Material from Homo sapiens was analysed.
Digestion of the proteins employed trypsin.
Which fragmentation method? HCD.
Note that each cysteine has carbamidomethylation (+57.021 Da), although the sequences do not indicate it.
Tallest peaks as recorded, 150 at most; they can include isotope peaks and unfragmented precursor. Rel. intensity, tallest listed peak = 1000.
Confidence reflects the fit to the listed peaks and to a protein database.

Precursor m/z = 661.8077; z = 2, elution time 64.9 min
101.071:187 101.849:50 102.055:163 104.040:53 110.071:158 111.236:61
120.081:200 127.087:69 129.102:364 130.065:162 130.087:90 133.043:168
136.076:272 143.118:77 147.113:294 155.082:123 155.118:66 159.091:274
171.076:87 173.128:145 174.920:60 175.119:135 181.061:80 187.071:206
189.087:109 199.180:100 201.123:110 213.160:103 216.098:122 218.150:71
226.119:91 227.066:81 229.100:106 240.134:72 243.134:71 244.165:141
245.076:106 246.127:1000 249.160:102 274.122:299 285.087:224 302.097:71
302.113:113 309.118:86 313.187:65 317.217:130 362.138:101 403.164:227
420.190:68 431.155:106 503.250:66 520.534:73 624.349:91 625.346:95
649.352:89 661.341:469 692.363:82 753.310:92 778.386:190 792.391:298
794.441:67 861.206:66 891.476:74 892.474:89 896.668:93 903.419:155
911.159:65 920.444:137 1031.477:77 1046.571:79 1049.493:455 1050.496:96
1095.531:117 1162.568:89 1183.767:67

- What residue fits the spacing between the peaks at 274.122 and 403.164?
  The residue mass of glutamate (E) is 129.043, which matches the gap of 129.042.

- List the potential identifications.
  {"CLEQMSQEGLK": "near certain"}

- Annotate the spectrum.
  246.127 → a2
1049.493 → y9
129.102 → y1-H2O
274.122 → b2
792.391 → y7
147.113 → y1
403.164 → b3
101.071 → Q immonium
133.043 → a1
102.055 → E immonium
903.419 → y8-NH3
920.444 → y8
317.217 → y3
1050.496 → y9 iso1
130.087 → y1-NH3
1162.568 → y10
1031.477 → y9-H2O

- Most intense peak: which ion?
  m/z 246.127 represents a2, namely the first 2 residues (CL), charge 1+, minus CO.